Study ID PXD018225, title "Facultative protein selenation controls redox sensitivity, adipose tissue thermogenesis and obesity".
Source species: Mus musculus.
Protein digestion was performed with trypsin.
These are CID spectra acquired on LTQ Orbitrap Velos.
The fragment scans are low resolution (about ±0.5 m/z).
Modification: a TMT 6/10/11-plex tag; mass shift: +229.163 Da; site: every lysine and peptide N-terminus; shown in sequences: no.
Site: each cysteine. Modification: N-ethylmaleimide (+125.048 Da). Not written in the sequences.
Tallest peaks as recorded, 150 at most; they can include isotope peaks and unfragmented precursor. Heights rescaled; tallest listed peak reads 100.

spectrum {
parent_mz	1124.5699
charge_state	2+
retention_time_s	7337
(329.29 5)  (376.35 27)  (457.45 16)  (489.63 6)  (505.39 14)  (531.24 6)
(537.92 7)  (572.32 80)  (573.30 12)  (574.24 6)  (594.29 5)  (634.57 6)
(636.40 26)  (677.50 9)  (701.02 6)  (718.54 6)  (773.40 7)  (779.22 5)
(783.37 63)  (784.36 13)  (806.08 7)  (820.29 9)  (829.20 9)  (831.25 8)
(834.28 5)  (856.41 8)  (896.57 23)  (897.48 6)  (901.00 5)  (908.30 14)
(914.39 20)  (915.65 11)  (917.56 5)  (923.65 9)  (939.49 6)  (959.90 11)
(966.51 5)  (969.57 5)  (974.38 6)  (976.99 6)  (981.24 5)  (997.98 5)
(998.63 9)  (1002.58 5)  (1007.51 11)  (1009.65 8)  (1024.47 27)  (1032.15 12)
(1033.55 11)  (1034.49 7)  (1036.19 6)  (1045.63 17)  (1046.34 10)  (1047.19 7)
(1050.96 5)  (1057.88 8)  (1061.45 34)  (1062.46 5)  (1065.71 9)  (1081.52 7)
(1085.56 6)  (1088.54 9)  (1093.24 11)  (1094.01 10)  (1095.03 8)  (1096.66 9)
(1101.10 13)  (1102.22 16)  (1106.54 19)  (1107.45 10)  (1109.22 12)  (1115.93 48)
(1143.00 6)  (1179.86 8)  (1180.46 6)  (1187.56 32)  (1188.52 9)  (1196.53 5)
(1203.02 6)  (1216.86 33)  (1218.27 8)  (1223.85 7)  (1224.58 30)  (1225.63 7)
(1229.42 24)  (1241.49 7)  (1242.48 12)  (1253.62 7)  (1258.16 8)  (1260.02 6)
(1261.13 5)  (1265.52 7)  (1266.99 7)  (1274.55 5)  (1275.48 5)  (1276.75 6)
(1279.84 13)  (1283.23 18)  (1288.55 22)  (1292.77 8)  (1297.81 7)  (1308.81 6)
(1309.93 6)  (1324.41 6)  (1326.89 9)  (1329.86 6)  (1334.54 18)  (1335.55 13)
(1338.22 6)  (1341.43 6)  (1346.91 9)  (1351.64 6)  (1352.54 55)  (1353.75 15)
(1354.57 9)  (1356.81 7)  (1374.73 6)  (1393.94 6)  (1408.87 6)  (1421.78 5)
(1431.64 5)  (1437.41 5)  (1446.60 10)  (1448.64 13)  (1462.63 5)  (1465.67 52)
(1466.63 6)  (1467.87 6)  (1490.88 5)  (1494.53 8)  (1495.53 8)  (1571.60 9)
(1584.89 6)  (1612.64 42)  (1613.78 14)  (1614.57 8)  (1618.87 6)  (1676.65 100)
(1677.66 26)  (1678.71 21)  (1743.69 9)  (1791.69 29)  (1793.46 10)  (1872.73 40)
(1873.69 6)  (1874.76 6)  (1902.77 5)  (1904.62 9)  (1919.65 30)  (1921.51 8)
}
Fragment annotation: 376.35 y1, 505.39 y2, 636.40 y3, 783.37 y4, 1024.47 y6, 1187.56 y7, 594.29 y7++, 1448.64 y9, 1676.65 y10, 1791.69 y11, 1919.65 y12, 329.29 b1, 457.45 b2, 572.32 b3, 914.39 b5, 1061.45 b6, 1224.58 b7, 1352.54 b8, 1465.67 b9, 1612.64 b10, 1743.69 b11, 1872.73 b12, 1007.51 y6-NH3, 1431.64 y9-NH3, 1902.77 y12-NH3, 1196.53 a7, 896.57 y5 or y11++, 1334.54 y8 or b8-H2O, 1115.93 p-H2O++, 573.30 b3 13C, 784.36 y4 13C, 1062.46 b6 13C, 1188.52 y7 13C, 1225.63 b7 13C, 1466.63 b9 13C, 1613.78 b10 13C, 1677.66 y10 13C, 1873.69 b12 13C
ID: VQDCNFYQIFMEK
Reliability: 99%
PTMs: only the fixed ones | Explained intensity: 50% | Bond coverage: 12 of 12 | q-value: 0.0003 | Source protein: Ubiquitin carboxyl-terminal hydrolase CYLD (Cyld, Q80TQ2) | Species: Mus musculus